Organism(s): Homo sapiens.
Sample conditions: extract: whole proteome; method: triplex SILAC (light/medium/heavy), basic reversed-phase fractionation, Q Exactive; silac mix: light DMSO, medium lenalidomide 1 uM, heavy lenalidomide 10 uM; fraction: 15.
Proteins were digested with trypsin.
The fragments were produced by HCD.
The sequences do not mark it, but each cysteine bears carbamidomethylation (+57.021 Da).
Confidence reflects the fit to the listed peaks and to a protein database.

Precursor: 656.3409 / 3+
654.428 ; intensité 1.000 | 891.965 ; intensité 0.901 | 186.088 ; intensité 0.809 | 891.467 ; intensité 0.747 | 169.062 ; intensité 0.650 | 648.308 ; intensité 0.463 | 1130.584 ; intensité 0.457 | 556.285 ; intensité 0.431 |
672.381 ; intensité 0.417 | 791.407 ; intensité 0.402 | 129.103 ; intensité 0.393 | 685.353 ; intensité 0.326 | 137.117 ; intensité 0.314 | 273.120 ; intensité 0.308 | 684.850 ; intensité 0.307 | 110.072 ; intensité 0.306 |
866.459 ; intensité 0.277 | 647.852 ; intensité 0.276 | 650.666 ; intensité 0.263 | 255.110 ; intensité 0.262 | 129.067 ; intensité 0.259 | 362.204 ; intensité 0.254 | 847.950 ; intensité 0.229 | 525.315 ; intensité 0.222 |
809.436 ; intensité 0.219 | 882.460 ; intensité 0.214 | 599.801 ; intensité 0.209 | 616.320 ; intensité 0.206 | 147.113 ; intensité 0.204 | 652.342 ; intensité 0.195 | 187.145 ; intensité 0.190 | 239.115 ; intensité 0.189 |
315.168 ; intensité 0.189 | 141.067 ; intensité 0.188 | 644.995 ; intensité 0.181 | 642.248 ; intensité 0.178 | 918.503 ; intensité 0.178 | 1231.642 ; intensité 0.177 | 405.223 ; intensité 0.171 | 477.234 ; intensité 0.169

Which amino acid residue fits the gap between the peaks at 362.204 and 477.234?
The peaks are 115.030 apart, matching aspartate (D) with residue mass 115.027.

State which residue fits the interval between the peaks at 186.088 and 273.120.
The two peaks differ by 87.032; this matches serine (S), residue mass 87.032.

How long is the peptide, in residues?
It has 18 residues.

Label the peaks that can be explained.
147.113 (y1 +K); 362.204 (y3 +SQ); 477.234 (y4 +D); 1130.584 (y10); 1231.642 (y11 +T); 616.320 (y11²⁺); 684.850 (y12²⁺ +H); 791.407 (y14²⁺ +NV); 847.950 (y15²⁺ +I); 891.467 (y16²⁺ +S); 186.088 (b2 +GQ); 273.120 (b3 +S); 129.103 (y1-H2O); 882.460 (y16-H2O²⁺); 169.062 (b2-NH3); 255.110 (b3-H2O); 650.666 (prec-NH3³⁺); 239.115 (HT internal); 315.168 (SIN internal); 110.072 (imm(H)); 685.353 (y12²⁺+i); 891.965 (y16²⁺+i)

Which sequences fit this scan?
GQSINVHTPNSQKVDSQK
Reliability: 0.99

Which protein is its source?
Serine/threonine-protein kinase VRK2 (VRK2, Q86Y07), residues 329 to 346.

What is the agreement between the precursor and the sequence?
The error is +7.1 ppm relative to the theoretical m/z of 656.3362.

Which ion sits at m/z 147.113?
The identity of the m/z 147.113 peak is y1: the last residue (K), charge 1+.